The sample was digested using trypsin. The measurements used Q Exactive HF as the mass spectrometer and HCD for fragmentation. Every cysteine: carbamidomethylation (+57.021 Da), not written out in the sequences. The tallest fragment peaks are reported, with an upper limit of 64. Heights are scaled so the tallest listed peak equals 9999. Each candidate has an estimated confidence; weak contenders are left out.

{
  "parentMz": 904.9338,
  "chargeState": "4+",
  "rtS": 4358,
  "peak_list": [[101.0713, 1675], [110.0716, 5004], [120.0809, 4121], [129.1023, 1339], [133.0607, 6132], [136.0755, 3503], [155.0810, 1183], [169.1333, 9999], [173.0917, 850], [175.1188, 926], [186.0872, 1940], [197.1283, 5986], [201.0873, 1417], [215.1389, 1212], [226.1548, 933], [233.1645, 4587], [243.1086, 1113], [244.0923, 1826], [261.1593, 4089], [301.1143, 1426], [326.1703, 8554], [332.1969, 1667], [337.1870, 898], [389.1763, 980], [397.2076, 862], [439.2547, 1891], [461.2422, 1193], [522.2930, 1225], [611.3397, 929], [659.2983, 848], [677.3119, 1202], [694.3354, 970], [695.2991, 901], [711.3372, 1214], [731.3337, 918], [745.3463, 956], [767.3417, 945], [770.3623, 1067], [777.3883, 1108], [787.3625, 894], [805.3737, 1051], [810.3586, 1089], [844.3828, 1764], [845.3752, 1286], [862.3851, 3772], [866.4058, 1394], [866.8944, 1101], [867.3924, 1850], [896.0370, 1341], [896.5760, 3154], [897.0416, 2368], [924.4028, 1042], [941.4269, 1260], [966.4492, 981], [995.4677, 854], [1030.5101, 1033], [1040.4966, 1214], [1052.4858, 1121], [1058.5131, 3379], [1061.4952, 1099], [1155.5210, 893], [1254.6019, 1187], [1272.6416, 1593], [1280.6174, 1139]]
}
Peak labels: y1 +N = 133.0607 | y4 +AGQ = 389.1763 | y7 +HML = 770.3623 | y9 +GN = 941.4269 | y11 +VD = 1155.5210 | y12 +V = 1254.6019 | y21³⁺ = 745.3463 | b2 +FL = 261.1593 | b3 +A = 332.1969 | b4 +E = 461.2422 | b6 +TD = 677.3119 | b7 +Q = 805.3737 | b8 +G = 862.3851 | b10 +PV = 1058.5131 | y2-H2O = 243.1086 | y2-NH3 = 244.0923 | y3-NH3 = 301.1143 | y9-NH3 = 924.4028 | b6-H2O = 659.2983 | b7-H2O = 787.3625 | b8-H2O = 844.3828 | b8-NH3 = 845.3752 | b10-H2O = 1040.4966 | b24-NH3²⁺ = 1272.6416 | a2 = 233.1645 | int(GP) = 155.0810 | int(PV-CO) = 169.1333 | int(TA) = 173.0917 | int(QG) = 186.0872 | int(PV) = 197.1283 | int(AE) = 201.0873 | int(IT) = 215.1389 | int(PVE) = 326.1703 | int(PVEI) = 439.2547 | int(PVPVE) = 522.2930 | int(PVEITA) = 611.3397 | imm(Q) = 101.0713 | imm(H) = 110.0716 | imm(F) = 120.0809
Likeliest peptide: FLAETDQGPVPVEITAVEDDHVVVDGNHMLAGQN (fairly confident, 90%)
Mods: none; Elemental formula: C156H242N42O55S; Error: -2.5 ppm; Intensity explained: 74%; Bonds covered: 14 of 33; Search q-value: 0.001; Neutral mass: 3615.706 Da; Termini: one end was not made by the enzyme; Order not fixed by the main ion series: F1-L2, T5-D6, P9-V10, P11-E13, I14-V22, V24-D25, G26-N27, H28-L30, A31-Q33